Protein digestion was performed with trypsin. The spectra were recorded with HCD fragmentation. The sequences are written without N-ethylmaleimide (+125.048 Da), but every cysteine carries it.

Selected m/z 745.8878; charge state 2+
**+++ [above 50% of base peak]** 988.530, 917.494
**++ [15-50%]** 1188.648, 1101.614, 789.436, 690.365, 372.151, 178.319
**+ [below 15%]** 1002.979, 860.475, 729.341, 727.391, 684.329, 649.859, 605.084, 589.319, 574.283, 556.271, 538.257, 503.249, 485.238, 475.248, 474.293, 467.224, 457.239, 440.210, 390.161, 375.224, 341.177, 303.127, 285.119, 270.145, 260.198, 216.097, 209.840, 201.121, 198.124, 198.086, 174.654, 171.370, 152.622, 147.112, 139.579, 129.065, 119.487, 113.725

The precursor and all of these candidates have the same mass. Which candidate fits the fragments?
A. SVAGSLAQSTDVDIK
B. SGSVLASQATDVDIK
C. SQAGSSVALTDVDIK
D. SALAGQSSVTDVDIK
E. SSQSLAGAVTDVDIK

Answer: E (SSQSLAGAVTDVDIK).

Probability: 99%
Assigned peaks:
| m/z | ion |
|---|---|
| 129.065 | internal AG |
| 147.112 | y1+ |
| 198.086 | internal SQ-H2O |
| 216.097 | internal SQ |
| 260.198 | y2+ |
| 285.119 | b3-H2O+ |
| 303.127 | b3+ |
| 372.151 | b4-H2O+ |
| 375.224 | y3+ |
| 390.161 | b4+ |
| 474.293 | y4+ |
| 475.248 | a5+ |
| 485.238 | b5-H2O+ |
| 503.249 | b5+ |
| 556.271 | b6-H2O+ |
| 574.283 | b6+ |
| 589.319 | y5+ |
| 684.329 | b8-H2O+ |
| 690.365 | y6+ |
| 789.436 | y7+ |
| 860.475 | y8+ |
| 917.494 | y9+ |
| 988.530 | y10+ |
| 1101.614 | y11+ |
| 1188.648 | y12+ |